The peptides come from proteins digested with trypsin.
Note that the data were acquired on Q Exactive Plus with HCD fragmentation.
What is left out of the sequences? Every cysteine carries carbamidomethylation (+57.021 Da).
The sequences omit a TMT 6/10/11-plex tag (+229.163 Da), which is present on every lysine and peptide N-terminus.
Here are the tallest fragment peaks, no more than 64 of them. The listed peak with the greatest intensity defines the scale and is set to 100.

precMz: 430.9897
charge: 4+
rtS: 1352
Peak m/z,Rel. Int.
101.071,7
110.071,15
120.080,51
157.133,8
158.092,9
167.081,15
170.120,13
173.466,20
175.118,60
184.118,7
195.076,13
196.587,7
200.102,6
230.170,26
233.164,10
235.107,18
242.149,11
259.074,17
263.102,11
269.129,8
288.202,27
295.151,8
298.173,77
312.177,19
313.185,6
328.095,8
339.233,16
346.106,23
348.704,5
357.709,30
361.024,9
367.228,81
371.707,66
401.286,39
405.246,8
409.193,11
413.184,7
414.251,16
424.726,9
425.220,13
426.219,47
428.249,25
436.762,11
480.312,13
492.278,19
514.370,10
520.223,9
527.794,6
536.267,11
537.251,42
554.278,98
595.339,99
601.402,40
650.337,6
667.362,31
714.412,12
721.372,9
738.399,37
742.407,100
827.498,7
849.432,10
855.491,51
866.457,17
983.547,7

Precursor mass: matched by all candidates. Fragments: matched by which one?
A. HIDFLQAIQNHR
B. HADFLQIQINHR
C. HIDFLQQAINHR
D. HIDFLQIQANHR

Answer: A

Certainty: very strong
Peak annotations: 101.071 -> imm(Q); 110.071 -> imm(H); 120.080 -> imm(F); 158.092 -> y1-NH3+; 175.118 -> y1+; 184.118 -> b1++; 200.102 -> int(QA); 230.170 -> cleaved tag; 235.107 -> int(DF-CO); 242.149 -> int(LQ); 263.102 -> int(DF); 269.129 -> y4-NH3++; 295.151 -> y2-NH3+; 298.173 -> b3++; 312.177 -> y2+; 313.185 -> int(LQA); 339.233 -> a1+; 367.228 -> b1+; 371.707 -> b4++; 409.193 -> y3-NH3+; 425.220 -> y7-NH3++; 426.219 -> y3+; 428.249 -> b5++; 480.312 -> b2+; 492.278 -> b6++; 527.794 -> b7++; 536.267 -> y4-H2O+; 537.251 -> y4-NH3+; 554.278 -> y4+; 595.339 -> b3+; 650.337 -> y5-NH3+; 667.362 -> y5+; 714.412 -> a4+; 721.372 -> y6-NH3+; 738.399 -> y6+; 742.407 -> b4+; 827.498 -> a5+; 849.432 -> y7-NH3+; 855.491 -> b5+; 866.457 -> y7+; 983.547 -> b6+